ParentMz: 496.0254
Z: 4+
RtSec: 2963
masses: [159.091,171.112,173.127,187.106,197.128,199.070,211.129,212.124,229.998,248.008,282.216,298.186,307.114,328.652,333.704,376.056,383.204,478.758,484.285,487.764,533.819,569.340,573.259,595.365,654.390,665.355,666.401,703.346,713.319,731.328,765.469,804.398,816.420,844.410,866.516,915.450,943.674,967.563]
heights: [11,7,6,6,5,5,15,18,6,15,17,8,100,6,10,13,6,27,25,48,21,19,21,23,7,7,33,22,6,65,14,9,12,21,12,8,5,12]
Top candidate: RTAEDTGLAVTTVAHLLGR
Probability correct: 0.99
PTMs: none
Formula: C84H145N27O28
Calculated mass: 1980.0752 Da
Explained intensity: 49%
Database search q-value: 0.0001
Precursor neutral mass: 1980.072 Da
Order not fixed by the main ion series: R1-D5, H15-R19
Matched peaks: 171.11 (int(GL)), 298.19 (y5^2), 328.65 (b6-H2O^2), 333.70 (y6^2), 484.29 (y9^2), 533.82 (y10^2), 569.34 (y11^2), 573.26 (b5), 595.37 (y5), 654.39 (y13^2), 666.40 (y6), 713.32 (b7-H2O), 731.33 (b7), 765.47 (y7), 816.42 (a8), 844.41 (b8), 866.52 (y8), 915.45 (b9), 967.56 (y9)

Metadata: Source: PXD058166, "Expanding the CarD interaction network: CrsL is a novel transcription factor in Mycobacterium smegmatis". This sample is of Mycolicibacterium smegmatis origin. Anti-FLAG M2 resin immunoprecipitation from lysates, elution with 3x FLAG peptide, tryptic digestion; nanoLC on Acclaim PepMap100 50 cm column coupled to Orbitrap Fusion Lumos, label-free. Peptides were produced with trypsin as the protease. Which instrument and fragmentation? Orbitrap Fusion Lumos and HCD.